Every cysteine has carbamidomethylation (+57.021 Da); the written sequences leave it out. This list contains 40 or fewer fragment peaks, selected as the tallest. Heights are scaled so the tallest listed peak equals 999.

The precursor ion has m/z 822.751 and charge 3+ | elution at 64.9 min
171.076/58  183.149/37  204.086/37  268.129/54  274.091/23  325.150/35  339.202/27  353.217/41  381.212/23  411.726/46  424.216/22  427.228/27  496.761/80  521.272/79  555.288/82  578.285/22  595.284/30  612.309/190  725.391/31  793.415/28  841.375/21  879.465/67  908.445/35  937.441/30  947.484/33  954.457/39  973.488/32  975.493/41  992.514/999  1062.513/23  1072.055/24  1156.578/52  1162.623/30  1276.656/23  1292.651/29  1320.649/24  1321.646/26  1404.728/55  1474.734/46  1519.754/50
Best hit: GPP(ox)GPVGPSGKDGANGIP(ox)GPIGPP(ox)GP(ox)R
Match confidence: 30%
Could also be: GPP(ox)GPVGPSGKDGANGIP(ox)GPIGP(ox)P(ox)GPR [30%]; another sequence or form [40%]
Neutral mass: 2465.231 Da
What each peak is (best match): [(171.076, "int P(ox)G"), (268.129, "b3"), (325.150, "b4"), (381.212, "int IP(ox)GP"), (411.726, "y8^2"), (424.216, "int P(ox)GPVG"), (496.761, "y10^2"), (521.272, "b6"), (555.288, "y5"), (578.285, "b7"), (595.284, "y6-NH3"), (612.309, "y6"), (725.391, "y7"), (879.465, "y9"), (947.484, "b11"), (973.488, "y21^2"), (975.493, "y10-NH3"), (992.514, "y10"), (1062.513, "b12"), (1156.578, "y25^2"), (1162.623, "y12"), (1276.656, "y13"), (1404.728, "y15"), (1474.734, "b17"), (1519.754, "y16")]

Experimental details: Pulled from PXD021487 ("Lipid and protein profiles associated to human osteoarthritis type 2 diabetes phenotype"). Sample source (organism): Homo sapiens. Cartilage proteins digested with trypsin; peptides trapped and separated on a PepMap C18 nano column (180 min acetonitrile gradient), Q Exactive positive mode DDA top-10; label-free quantification in Proteome Discoverer 2.2. Experimental condition: material: cartilage tissue; clinical group: osteoarthritis; extract: tryptic peptide digest. The sample was digested using trypsin. Tandem mass spectra were obtained on Q Exactive by means of HCD fragmentation.